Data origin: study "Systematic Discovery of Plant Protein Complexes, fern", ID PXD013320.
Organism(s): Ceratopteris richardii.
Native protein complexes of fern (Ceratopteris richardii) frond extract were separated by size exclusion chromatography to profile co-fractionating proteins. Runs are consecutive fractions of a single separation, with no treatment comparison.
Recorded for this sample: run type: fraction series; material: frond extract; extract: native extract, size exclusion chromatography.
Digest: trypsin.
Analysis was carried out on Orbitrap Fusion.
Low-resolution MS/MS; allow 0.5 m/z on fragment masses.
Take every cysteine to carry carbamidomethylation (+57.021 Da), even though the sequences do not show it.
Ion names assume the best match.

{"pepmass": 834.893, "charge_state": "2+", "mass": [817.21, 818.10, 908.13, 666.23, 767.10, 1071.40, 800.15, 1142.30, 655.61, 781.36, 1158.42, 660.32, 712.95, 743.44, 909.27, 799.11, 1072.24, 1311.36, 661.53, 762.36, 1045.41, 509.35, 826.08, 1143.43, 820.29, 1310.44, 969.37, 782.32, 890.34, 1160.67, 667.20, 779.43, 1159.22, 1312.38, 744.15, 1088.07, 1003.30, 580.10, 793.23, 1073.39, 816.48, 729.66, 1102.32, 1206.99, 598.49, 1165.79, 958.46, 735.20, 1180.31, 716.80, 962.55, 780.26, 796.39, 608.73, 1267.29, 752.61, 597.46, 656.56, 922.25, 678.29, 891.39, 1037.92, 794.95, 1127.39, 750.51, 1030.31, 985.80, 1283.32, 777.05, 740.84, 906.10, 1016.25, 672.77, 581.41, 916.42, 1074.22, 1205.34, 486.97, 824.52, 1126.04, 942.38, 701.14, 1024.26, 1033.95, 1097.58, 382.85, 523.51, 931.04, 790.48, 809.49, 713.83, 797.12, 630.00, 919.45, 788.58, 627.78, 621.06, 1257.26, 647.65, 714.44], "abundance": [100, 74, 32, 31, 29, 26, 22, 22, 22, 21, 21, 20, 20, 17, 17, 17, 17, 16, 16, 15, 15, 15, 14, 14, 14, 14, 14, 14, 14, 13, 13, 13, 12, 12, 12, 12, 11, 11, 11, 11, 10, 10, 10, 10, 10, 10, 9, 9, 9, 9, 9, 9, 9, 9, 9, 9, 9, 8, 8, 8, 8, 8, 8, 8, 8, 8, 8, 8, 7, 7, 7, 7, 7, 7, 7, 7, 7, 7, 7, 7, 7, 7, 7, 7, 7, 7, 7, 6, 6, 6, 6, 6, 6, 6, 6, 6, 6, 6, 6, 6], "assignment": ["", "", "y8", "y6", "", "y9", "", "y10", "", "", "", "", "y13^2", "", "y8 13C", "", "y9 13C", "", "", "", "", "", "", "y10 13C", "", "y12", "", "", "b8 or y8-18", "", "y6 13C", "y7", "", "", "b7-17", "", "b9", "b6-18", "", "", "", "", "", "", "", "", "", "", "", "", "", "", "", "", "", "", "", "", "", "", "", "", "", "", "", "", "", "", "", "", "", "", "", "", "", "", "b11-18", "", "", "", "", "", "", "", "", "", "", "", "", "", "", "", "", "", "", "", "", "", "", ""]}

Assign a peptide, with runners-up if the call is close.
{"EDNPAAYELGYADIK": "secure, 99%"}